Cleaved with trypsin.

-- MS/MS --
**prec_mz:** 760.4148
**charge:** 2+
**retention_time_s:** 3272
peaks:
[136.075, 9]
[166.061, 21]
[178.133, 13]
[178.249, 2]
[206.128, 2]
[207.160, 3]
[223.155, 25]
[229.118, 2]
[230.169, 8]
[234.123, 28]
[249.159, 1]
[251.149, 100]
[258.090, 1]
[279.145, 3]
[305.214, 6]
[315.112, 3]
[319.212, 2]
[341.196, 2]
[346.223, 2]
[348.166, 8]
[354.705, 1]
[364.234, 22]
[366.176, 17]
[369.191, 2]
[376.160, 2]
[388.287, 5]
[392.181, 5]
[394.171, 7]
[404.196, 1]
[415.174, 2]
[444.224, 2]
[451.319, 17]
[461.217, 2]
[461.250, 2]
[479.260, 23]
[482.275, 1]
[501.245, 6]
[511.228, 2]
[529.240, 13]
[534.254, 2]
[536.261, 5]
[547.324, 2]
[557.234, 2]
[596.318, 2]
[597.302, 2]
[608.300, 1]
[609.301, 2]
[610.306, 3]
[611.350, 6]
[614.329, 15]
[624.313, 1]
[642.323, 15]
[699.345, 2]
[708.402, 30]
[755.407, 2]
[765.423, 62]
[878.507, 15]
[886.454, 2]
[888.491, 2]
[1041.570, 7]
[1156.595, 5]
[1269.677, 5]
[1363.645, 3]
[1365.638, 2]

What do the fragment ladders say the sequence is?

The precursor at m/z 760.4148 with charge 2+ has a neutral mass of 1518.815 Da.

y series from the C-terminal end, starting value H2O + H+ (19.018):
y1 451.319: +432.301 = K(+304.21)
y2 611.350: +160.031 = C(+57.02)
y3 708.402: +97.052 = P
y4 765.423: +57.021 = G
y5 878.507: +113.084 = L/I
y6 1041.570: +163.063 = Y
y7 1156.595: +115.025 = D
y8 1269.677: +113.082 = L/I
Step from the final y ion to the whole peptide (MH+): 250.15 = a gap (could be H + L/I, in either order)

From a start of one proton (1.007), the b ions read from the N-terminal end:
b2 251.149: +250.142 = a gap (could be H + L/I, in either order)
b3 364.234: +113.085 = L/I
b4 479.260: +115.026 = D
b5 642.323: +163.063 = Y
b6 755.407: +113.084 = L/I

From these steps alone: <250.142>LDYLGPC(cam)K(tmtpro). L stands for leucine or isoleucine, which have the same mass.

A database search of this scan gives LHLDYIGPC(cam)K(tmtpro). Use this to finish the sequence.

LH weighs 250.143, for the gap of 250.142.
Total: 1518.819 Da calculated, 1518.815 Da from the precursor.

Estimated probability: 99%
Identified fragments: 451.32: y1, 611.35: y2, 708.40: y3, 765.42: y4, 878.51: y5, 1041.57: y6, 1156.60: y7, 1269.68: y8, 251.15: b2, 364.23: b3, 479.26: b4, 642.32: b5, 755.41: b6, 346.22: b3-H2O, 461.25: b4-H2O, 624.31: b5-H2O, 223.16: a2, 614.33: a5, 229.12: internal-LD, 258.09: internal-PC(cam), 315.11: internal-GPC(cam), 366.18: internal-HLD, 392.18: internal-LDY, 529.24: internal-HLDY, 136.08: immonium Y, 305.21: tag ion